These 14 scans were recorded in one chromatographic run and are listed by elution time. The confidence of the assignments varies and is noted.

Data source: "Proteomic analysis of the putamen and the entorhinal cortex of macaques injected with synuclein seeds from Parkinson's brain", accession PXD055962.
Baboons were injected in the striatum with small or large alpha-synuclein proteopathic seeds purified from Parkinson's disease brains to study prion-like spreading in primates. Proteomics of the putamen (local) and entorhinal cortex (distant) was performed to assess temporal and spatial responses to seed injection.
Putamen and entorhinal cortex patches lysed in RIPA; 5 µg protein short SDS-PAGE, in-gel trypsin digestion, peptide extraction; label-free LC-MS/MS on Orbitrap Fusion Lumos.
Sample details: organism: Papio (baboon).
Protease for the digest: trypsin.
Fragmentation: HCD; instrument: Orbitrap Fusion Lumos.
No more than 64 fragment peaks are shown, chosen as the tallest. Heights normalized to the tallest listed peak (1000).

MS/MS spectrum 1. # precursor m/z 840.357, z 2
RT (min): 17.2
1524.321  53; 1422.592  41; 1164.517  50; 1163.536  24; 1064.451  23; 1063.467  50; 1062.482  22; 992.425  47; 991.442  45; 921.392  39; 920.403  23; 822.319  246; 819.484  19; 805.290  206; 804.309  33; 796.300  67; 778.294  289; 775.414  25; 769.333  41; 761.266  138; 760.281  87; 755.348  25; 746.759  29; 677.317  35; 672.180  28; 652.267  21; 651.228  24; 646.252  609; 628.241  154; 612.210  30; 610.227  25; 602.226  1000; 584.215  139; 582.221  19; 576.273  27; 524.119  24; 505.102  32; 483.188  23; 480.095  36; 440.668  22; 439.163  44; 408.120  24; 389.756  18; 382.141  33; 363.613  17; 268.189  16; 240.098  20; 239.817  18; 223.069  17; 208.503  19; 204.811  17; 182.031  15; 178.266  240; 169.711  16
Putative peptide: EQGSNTAAEN(+0.98)TGTNER - 75%; EQGSN(+0.98)TAAENTGTNER - 10%; something unlisted - 15%
The doubt is over which residue is modified.
Peak identities for the first candidate:
240.10  b2-18
576.27  y5
677.32  y6
921.39  y8
992.43  y9
1063.47  y10
1164.52  y11
1422.59  y14

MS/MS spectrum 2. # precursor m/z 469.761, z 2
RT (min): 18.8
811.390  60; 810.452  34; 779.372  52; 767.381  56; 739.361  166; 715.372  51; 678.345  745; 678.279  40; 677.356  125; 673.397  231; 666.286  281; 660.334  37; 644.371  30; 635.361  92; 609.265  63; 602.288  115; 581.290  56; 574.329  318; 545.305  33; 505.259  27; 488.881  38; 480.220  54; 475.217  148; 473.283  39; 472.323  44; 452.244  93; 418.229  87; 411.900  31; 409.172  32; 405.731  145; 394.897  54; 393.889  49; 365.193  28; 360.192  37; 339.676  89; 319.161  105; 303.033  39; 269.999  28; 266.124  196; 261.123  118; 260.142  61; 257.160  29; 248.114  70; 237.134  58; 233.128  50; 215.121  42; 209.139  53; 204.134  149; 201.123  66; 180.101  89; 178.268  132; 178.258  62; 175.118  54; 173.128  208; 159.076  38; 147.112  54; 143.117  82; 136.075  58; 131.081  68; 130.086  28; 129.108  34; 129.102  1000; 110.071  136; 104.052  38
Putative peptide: GAHVTINAR - 99%
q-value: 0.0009
Peak identities:
110.07  H immonium
175.12  y1
248.11  b3-18
266.12  b3
365.19  b4
405.73  y7(2+)
473.28  y4
574.33  y5
673.40  y6
810.45  y7

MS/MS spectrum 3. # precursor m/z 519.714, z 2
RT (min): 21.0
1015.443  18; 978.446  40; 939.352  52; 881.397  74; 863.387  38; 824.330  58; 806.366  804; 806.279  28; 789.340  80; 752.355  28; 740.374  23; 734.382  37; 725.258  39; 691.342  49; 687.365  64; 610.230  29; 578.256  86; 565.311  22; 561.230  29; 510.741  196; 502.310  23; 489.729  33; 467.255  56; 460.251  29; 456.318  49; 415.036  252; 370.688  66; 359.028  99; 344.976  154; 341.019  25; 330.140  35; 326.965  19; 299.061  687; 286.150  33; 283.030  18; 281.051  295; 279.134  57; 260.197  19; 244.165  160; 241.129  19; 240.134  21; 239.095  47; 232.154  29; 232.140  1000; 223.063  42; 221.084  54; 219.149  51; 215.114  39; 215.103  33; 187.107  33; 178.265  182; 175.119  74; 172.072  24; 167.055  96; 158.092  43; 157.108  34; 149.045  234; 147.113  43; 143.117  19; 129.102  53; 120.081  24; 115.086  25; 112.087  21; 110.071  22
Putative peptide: VDVDC(+71.04)C(+57.02)EK - 40%; something unlisted - 60%
Peak identities:
129.10  y1-18
147.11  y1
187.11  a2
215.10  b2
610.23  y4
725.26  y5
824.33  y6
939.35  y7

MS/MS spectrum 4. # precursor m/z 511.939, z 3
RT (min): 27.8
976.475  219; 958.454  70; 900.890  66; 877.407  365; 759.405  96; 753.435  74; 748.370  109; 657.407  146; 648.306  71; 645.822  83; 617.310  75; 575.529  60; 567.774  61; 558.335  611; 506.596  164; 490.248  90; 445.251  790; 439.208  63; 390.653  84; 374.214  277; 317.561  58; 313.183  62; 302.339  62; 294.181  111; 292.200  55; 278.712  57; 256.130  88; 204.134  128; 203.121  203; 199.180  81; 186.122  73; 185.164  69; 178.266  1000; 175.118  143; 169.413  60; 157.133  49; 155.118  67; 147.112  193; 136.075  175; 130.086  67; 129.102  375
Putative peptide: VMSK(+57.02)SSAEVIAQAR - 25%; (+57.02)-VMSKSSAEVIAQAR - 10%; something unlisted - 65%
The doubt is over which residue is modified.
Peak identities for the first candidate:
175.12  y1
203.12  a2
374.21  y3
439.21  b8(2+)
445.25  y4
558.34  y5
657.41  y6
748.37  b7
877.41  b8
976.48  b9

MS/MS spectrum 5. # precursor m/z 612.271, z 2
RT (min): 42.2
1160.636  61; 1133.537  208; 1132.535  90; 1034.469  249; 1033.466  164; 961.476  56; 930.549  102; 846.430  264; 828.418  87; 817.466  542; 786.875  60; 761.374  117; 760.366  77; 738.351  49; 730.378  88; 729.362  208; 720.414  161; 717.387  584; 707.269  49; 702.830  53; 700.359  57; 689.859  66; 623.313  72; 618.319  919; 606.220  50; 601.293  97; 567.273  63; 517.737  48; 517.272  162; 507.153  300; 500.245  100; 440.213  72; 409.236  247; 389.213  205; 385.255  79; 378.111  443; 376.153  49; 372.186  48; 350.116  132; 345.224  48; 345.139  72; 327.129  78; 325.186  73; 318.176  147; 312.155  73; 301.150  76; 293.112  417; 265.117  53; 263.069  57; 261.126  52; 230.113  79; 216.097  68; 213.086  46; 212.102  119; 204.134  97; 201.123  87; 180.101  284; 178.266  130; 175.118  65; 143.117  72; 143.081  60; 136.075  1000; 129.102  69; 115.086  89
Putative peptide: C(+39.99)AYEVTQANGK - 70%; something unlisted - 30%
Peak identities:
129.10  y1-18
136.08  Y immonium
201.12  internal VT
204.13  y2
212.10  internal TQ-18
230.11  internal TQ
265.12  internal YE-28
293.11  internal YE
301.15  y3-17
318.18  y3
350.12  a3
372.19  y4-17
378.11  b3
389.21  y4
500.25  y5-17
507.15  b4
517.27  y5
601.29  y6-17
606.22  b5
618.32  y6
700.36  y7-17
707.27  b6
717.39  y7
828.42  y8-18
846.43  y8

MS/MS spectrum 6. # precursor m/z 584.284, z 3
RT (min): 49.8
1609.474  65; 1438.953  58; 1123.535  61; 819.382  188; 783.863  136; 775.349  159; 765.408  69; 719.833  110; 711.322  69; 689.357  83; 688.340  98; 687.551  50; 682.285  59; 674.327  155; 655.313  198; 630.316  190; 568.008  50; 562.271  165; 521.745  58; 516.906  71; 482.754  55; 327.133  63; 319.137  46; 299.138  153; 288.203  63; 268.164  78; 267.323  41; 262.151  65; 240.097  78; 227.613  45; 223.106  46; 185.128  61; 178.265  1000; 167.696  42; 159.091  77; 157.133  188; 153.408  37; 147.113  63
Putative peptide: LAQEWC(+57.02)FK(+14.02)PC(+57.02)EIR - 70%; LAQEWC(+57.02)FKPC(+57.02)E(+14.02)IR - 20%
The doubt is over which residue is modified.
Peak identities for the first candidate:
157.13  a2
159.09  W immonium
185.13  b2
288.20  y2
562.27  y8(2+)
655.31  y9(2+)
674.33  y5
711.32  y10-17(2+)
719.83  y10(2+)
775.35  y11-17(2+)
783.86  y11(2+)
819.38  y12(2+)
1123.54  y8

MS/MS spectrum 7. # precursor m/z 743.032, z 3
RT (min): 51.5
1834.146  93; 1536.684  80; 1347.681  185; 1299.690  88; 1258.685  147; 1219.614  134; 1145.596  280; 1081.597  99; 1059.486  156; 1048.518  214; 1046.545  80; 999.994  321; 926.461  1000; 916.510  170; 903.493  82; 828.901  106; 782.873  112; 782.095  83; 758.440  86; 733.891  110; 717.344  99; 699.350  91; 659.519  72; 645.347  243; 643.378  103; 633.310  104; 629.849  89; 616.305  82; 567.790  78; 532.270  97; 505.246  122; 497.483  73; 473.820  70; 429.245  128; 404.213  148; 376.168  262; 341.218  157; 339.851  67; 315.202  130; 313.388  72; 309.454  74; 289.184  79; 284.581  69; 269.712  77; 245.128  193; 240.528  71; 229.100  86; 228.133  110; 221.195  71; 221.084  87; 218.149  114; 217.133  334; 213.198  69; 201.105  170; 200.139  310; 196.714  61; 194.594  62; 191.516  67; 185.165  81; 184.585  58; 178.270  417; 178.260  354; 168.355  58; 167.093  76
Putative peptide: MPFPVNH(+57.02)GASSEGTLLQDAAK - 70%; something unlisted - 30%
Peak identities:
200.14  y2-18
201.11  a2
218.15  y2
229.10  b2
289.18  y3
376.17  b3
404.21  y4
532.27  y5
633.31  internal PVNH(+57.02)GA
699.35  y20(3+)
758.44  y7
916.51  y9
926.46  y18(2+)
999.99  y19(2+)
1048.52  y20(2+)
1219.61  y12
1347.68  y14

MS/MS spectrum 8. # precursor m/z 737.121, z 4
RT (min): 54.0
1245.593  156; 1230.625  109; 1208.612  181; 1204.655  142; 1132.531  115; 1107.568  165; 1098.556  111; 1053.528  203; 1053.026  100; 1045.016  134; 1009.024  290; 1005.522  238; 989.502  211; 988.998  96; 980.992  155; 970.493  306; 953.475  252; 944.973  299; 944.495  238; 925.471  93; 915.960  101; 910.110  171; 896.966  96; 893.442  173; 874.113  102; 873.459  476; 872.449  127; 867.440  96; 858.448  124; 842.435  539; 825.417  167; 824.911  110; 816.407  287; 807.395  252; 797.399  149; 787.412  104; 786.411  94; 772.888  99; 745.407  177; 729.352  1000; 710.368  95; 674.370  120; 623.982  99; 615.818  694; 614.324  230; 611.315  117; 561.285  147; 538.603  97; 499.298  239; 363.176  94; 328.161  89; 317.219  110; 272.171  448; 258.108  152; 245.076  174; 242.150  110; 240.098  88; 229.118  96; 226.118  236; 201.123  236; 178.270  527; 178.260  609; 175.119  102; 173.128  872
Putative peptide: SLQEVDEQPQHPLHVTYAGAALDELGK - 90%
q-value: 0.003 | Termini: one end was not made by the enzyme
Peak identities:
173.13  a2
201.12  b2
317.22  y3
363.18  internal PQH
561.29  y5
674.37  y6
710.37  internal PQHPLH
745.41  y7
873.46  y9
944.50  y10
953.48  y26(3+)
1009.02  y19(2+)
1107.57  y11
1208.61  y12

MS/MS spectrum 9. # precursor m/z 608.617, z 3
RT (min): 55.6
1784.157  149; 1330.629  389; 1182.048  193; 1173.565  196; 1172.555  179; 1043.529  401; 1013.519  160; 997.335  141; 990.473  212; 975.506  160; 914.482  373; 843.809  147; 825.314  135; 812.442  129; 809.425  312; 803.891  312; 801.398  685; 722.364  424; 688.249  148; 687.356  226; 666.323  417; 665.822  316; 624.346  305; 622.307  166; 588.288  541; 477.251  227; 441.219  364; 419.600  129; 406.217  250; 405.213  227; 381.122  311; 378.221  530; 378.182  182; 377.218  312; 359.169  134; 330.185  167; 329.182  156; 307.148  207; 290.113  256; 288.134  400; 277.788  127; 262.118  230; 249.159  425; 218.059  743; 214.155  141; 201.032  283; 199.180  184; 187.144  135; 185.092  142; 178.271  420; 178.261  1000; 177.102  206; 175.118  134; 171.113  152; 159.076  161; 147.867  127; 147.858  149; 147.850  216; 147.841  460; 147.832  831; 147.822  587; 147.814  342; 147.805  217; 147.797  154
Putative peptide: GC(+57.02)YLSAEELNVFHER - 99%
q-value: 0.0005 | Termini: one end was not made by the enzyme
Peak identities:
175.12  y1
218.06  b2
381.12  b3
441.22  y3
588.29  y4
622.31  y10(2+)
665.82  y11(2+)
666.32  y11(2+) M+1
687.36  y5
722.36  y12(2+)
801.40  y6
803.89  y13(2+)
914.48  y7
1043.53  y8
1330.63  y11

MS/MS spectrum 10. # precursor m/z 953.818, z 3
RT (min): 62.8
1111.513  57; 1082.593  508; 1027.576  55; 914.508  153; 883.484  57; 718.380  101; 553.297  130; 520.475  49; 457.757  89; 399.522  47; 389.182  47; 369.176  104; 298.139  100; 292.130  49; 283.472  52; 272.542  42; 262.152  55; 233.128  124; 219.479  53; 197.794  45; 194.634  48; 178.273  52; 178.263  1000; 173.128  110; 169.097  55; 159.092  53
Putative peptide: PAEALAAPSPAQTLENSEPAPVSQLQSR - 90%
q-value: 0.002
Peak identities:
169.10  b2
262.15  y2
298.14  b3
369.18  b4
457.76  y8(2+)
553.30  b6
718.38  y6
914.51  y8
1082.59  y10

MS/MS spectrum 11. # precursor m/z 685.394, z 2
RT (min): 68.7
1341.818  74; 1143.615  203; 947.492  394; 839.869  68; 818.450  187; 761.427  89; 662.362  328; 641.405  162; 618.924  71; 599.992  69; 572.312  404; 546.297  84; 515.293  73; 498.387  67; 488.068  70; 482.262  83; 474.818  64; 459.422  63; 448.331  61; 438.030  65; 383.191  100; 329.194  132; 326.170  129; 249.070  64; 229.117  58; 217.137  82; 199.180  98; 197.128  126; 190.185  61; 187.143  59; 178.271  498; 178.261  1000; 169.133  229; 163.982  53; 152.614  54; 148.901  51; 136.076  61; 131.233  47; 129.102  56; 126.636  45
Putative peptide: LLPVEGVFSVPGR - 99%
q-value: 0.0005 | Termini: one end was not made by the enzyme
Peak identities:
199.18  a2
326.17  internal PVE
329.19  y3
383.19  internal PVEG
482.26  internal PVEGV
515.29  y5
572.31  y11(2+)
662.36  y6
761.43  y7
818.45  y8
947.49  y9
1143.62  y11

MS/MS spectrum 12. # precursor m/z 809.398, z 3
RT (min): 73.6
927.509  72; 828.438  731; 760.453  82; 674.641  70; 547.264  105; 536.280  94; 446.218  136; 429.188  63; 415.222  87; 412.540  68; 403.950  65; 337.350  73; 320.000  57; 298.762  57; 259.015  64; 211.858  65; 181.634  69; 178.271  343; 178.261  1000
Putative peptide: HLGDIPWTYAEDTVPALTPC(+57.02)R(+14.02) - 40%; something unlisted - 60%
Peak identities:
429.19  y3-17
446.22  y3
536.28  b5
547.26  y4
828.44  y7
927.51  y8

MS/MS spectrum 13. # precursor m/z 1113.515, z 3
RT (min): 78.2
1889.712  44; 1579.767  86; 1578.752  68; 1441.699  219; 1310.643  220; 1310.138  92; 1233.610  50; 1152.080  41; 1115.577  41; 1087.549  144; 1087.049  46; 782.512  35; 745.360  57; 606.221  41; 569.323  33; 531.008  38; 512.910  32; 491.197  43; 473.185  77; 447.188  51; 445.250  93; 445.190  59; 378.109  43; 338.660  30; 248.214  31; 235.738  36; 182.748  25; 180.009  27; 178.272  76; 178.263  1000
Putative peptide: C(+39.99)FSIDNPGYEPEVVAVHPGGDTVAVGGADGNVR - 40%; something unlisted - 60%
Peak identities:
378.11  b3
445.25  y4
447.19  internal PGYE
473.19  b4-18
491.20  b4
606.22  b5
745.36  y8
1087.05  y23(2+)
1115.58  y12
1310.14  y27(2+)
1310.64  y27(2+) M+1
1441.70  y16
1578.75  y17
1579.77  y17 M+1

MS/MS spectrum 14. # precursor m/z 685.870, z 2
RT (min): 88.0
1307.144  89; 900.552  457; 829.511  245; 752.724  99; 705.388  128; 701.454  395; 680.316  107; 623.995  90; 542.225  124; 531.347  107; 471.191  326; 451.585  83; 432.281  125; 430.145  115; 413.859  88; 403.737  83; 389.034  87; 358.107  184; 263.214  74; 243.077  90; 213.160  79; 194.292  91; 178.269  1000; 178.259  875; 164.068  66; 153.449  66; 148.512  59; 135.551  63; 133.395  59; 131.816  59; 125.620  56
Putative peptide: C(+39.99)DVIAQGIVTALK - 70%; something unlisted - 30%
Peak identities:
358.11  b3
432.28  y4
471.19  b4
531.35  y5
542.23  b5
701.45  y7
829.51  y8
900.55  y9